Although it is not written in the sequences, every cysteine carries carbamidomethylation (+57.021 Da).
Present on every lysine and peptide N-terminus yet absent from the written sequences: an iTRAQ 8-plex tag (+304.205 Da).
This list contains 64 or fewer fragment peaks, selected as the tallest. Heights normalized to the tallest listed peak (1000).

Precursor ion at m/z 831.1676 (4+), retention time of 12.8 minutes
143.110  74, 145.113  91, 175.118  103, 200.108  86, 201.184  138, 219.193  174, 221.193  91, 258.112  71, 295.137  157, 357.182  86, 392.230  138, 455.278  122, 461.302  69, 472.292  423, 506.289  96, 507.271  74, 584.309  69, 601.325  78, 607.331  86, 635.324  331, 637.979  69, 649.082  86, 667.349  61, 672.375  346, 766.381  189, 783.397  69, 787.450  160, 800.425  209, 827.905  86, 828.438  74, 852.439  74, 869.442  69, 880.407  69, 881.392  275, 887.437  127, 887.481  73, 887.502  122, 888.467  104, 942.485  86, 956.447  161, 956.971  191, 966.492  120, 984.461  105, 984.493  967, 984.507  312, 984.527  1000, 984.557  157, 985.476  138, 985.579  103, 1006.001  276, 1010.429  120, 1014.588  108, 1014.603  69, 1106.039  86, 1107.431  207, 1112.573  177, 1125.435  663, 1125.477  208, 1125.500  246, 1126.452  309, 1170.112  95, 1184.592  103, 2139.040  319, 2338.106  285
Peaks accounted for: 175.118 -> y(1) +R, 472.292 -> y(4) +PTV, 601.325 -> y(5) +E, 672.375 -> y(6) +A, 800.425 -> y(7) +Q, 984.507 -> y(9) +PS, 1112.573 -> y(10) +Q, 506.289 -> b(2) +SN, 635.324 -> b(3) +E, 766.381 -> b(4) +M, 881.392 -> b(5) +D, 1010.429 -> b(6) +E, 1125.477 -> b(7) +D, 827.905 -> b(9)++ +PK, 956.447 -> b(11)++ +QE, 1006.001 -> b(12)++ +V, 2139.040 -> b(13) +Q, 2338.106 -> b(15) +AQ, 584.309 -> y(5)-NH3, 783.397 -> y(7)-NH3, 869.442 -> y(8)-H2O, 966.492 -> y(9)-H2O, 607.331 -> a(3), 1014.588 -> internal-PKQEVQ
Sequence: SNEMDEDPKQEVQAQPSQAEPTVR
Posterior probability: 99%
Modifications: only the fixed ones | Elemental formula: C124[13C]14H225N39[15N]2O51S | Precursor mass error: +0.3 ppm | Intensity explained: 40% | Bonds covered: 17 of 23 | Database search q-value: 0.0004 | Observed mass: 3320.641 Da | Residues the ladder does not order: S1-N2, P8-K9, Q10-E11, P16-S17, P21-V23

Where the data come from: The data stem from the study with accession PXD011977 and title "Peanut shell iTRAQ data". The sample is from Arachis hypogaea. Experimental condition: run type: fraction series; material: shell; extract: high-pH reversed-phase peptide fraction; itraq channels: mixed treatment conditions. Cleaved with trypsin. MS used: TripleTOF 5600.